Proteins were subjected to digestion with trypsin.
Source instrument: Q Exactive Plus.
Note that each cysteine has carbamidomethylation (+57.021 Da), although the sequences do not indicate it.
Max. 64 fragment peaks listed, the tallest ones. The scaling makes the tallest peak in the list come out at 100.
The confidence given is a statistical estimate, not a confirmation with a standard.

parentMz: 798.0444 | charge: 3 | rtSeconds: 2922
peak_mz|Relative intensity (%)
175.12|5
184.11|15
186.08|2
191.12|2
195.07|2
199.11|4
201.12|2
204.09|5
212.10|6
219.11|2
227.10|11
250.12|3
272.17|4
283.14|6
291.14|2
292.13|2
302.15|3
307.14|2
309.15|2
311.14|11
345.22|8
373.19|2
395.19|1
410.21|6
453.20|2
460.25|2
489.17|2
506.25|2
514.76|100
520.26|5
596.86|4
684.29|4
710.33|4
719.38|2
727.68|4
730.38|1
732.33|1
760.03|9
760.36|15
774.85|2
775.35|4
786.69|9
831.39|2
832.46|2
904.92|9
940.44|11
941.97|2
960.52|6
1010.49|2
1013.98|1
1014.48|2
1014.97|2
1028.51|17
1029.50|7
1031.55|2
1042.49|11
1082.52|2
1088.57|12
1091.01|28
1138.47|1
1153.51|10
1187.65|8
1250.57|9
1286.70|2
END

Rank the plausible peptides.
NPPGFAFIEFEDPRDAEDAVR
Confidence: 99%

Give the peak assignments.
175.12 is y(1), 345.22 is y(3), 460.25 is y(4), 775.35 is y(7), 1028.51 is y(9), 514.76 is y(9)++, 710.33 is y(12)++, 774.85 is y(13)++, 831.39 is y(14)++, 904.92 is y(15)++, 940.44 is y(16)++, 1013.98 is y(17)++, 1042.49 is y(18)++, 1091.01 is y(19)++, 727.68 is y(19)+++, 760.03 is y(20)+++, 212.10 is b(2), 309.15 is b(3), 1010.49 is y(9)-H2O, 506.25 is y(9)-NH3++, 195.07 is b(2)-NH3, 291.14 is b(3)-H2O, 292.13 is b(3)-NH3, 184.11 is a(2), 191.12 is internal FA-CO, 219.11 is internal FA, 302.15 is internal PGF, 373.19 is internal PGFA, 684.29 is internal PRDAED, 760.36 is y(20)+++ M+1, 1014.48 is y(17)++ M+1